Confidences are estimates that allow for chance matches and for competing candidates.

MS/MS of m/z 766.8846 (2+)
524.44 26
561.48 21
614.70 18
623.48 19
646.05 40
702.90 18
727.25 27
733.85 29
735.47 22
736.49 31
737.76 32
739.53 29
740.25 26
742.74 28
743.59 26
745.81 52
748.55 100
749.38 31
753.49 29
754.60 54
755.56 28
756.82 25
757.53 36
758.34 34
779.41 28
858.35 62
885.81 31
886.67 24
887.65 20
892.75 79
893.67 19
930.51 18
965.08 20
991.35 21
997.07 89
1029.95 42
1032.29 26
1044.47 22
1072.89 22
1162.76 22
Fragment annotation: 561.48 y5 | 779.41 y6 +W[+31.9898] | 892.75 y7 +L | 1162.76 y10 +NGV | 646.05 y11++ +Q | 754.60 b7 | 524.44 b5-H2O | 623.48 b6-H2O | 736.49 b7-H2O | 755.56 b7 isotope | 893.67 y7 isotope
Call: EIQNGVLW[+31.9898]EVEGK, 90%
Formula: C67H105N17O24
Calculated monoisotopic mass: 1531.7518 Da
Mass error: +1.8 ppm
Share of listed intensity explained: 28%
Backbone bonds with an ion: 5 of 12
Order not fixed by the main ion series: E1-I2, N4-V6, E9-K13

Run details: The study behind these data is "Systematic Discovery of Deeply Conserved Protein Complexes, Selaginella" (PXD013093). Organism of origin: Selaginella moellendorffii. Conditions of this sample: run type: fraction series; material: green tissue; extract: native protein extract, size exclusion chromatography; fraction: SEC fraction 03. The digest was prepared with trypsin. The instrument used was Orbitrap Fusion Lumos. Expect fragment mass errors of up to 0.5 m/z.